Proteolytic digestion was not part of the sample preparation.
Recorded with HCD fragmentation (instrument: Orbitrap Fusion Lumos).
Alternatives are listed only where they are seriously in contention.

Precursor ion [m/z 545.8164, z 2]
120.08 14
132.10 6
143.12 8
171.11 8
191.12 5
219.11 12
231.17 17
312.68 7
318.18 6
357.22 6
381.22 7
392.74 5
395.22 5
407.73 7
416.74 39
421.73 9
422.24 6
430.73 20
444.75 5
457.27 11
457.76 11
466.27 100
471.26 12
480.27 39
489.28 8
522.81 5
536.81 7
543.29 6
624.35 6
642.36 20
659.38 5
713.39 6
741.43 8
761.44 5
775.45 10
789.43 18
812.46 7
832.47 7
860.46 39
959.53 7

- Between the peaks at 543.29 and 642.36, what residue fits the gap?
  The residue mass of valine (V) is 99.07, which matches the gap of 99.07.

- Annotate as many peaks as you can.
  132.10 = y1 | 231.17 = y2 | 543.29 = b4 | 642.36 = b5 | 789.43 = b6 | 395.22 = b6++ | 860.46 = b7 | 430.73 = b7++ | 959.53 = b8 | 480.27 = b8++ | 624.35 = b5-H2O | 312.68 = b5-H2O++ | 421.73 = b7-H2O++ | 471.26 = b8-H2O++ | 761.44 = a6 | 832.47 = a7 | 536.81 = precursor-H2O++ | 143.12 = int(AV-CO) | 171.11 = int(AV) | 191.12 = int(FA-CO) | 219.11 = int(FA) | 318.18 = int(VFA) | 120.08 = imm(F)

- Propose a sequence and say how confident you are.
  EREKVFAVL
Match confidence: firm, 99%
Close rivals: none

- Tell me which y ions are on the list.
  y1 and y2.

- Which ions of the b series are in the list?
  b4, b5, b6, b7 and b8.

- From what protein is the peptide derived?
  Thyroid receptor-interacting protein 11 (TRIP11, Q15643), residues 1097 to 1105.